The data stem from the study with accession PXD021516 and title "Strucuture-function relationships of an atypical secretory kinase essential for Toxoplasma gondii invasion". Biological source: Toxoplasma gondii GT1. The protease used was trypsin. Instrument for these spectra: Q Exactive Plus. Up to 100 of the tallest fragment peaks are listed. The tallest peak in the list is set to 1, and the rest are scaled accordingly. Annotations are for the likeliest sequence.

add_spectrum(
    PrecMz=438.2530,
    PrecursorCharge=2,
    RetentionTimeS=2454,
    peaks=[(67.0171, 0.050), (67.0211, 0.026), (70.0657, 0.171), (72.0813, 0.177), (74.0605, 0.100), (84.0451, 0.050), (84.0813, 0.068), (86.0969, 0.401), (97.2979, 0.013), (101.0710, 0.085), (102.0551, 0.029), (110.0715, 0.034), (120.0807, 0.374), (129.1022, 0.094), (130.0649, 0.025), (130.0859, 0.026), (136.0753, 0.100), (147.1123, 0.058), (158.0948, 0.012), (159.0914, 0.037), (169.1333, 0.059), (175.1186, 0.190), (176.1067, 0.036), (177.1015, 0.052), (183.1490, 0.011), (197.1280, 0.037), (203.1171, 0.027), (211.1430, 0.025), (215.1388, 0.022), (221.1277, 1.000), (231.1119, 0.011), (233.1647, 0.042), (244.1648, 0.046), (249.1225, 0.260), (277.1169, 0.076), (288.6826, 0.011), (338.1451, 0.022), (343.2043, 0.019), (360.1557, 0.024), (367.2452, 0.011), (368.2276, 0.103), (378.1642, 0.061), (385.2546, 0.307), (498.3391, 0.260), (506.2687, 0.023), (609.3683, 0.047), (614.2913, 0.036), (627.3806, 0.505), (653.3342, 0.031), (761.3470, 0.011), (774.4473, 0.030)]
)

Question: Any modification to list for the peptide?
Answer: None to report.

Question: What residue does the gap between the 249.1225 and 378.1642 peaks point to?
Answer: The distance between the peaks is 129.0417, which fits the residue mass of glutamate (E), 129.0426.

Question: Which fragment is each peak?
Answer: y1 at 175.1186, y3 at 385.2546, y4 at 498.3391, y5 at 627.3806, y6 at 774.4473, b2 at 249.1225, b3 at 378.1642, y3-H2O at 367.2452, y3-NH3 at 368.2276, y5-H2O at 609.3683, b2-H2O at 231.1119, b3-H2O at 360.1557, a1 at 74.0605, a2 at 221.1277, int IP-CO at 183.1490, int IP at 211.1430, int FE at 277.1169, imm P at 70.0657, imm E-H2O at 84.0451, imm L/I at 86.0969, imm E at 102.0551, imm F at 120.0807

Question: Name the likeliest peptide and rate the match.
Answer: TFEIPLR
Certainty: 99%